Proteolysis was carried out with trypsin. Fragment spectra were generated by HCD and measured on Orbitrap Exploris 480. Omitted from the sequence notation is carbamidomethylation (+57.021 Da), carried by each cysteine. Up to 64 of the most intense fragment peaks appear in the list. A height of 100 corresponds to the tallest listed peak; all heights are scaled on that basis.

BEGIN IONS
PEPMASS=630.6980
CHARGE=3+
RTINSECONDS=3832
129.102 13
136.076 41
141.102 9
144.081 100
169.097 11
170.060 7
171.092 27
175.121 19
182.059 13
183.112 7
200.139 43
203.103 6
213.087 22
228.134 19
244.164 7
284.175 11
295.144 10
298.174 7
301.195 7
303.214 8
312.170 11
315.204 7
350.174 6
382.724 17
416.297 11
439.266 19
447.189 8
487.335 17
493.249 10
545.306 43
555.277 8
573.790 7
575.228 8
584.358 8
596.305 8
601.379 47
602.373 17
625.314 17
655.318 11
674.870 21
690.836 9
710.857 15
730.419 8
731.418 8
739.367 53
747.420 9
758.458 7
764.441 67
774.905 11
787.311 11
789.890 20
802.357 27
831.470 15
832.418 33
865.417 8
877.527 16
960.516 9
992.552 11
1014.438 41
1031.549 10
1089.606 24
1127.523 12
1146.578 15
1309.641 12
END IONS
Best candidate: TTIIIPEHNIPAFKPAK (prob. 0.55)
Measured neutral mass: 1889.072 Da
Assigned peaks:
y1-H2O 129.10
y2-H2O 200.14
b2 203.10
b3-H2O 298.17
y3 315.20
y12^2+ 674.87
y13^2+ 731.42
y7 758.46